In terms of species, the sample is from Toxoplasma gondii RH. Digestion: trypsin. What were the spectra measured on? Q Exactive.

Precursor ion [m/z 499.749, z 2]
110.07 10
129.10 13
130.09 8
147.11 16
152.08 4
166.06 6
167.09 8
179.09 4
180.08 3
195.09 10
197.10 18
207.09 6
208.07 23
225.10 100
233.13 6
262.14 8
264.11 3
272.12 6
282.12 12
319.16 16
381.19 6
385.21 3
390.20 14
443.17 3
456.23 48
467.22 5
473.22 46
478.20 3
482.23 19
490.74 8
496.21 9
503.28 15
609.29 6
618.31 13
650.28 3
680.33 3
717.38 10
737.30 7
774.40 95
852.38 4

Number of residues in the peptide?
The peptide has 10 residues.

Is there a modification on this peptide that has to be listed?
Modifications to report: none.

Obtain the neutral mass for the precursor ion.
Computed: 997.483 Da. Method: (m/z − 1.00728) × 2.

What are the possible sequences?
* SHGVDIAGDK, probability 0.99

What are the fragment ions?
{"imm(H)": 110.07, "y1-H2O": 129.10, "y1-NH3": 130.09, "y1": 147.11, "internal HG-CO": 167.09, "internal HG": 195.09, "a2": 197.10, "b2-H2O": 207.09, "b2": 225.10, "y2": 262.14, "b3-H2O": 264.11, "internal GVD": 272.12, "b3": 282.12, "y3": 319.16, "b4": 381.19, "internal GVDI": 385.21, "y4": 390.20, "y9 2+": 456.23, "b5-H2O": 478.20, "parent-H2O 2+": 490.74, "b5": 496.21, "y5": 503.28, "b6": 609.29, "y6": 618.31, "b7": 680.33, "y7": 717.38, "y8": 774.40, "b9": 852.38}

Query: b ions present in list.
b2, b3, b4, b5, b6, b7 and b9.

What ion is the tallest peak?
Identity of m/z 225.10: b2 - the first 2 residues (SH), charge 1+.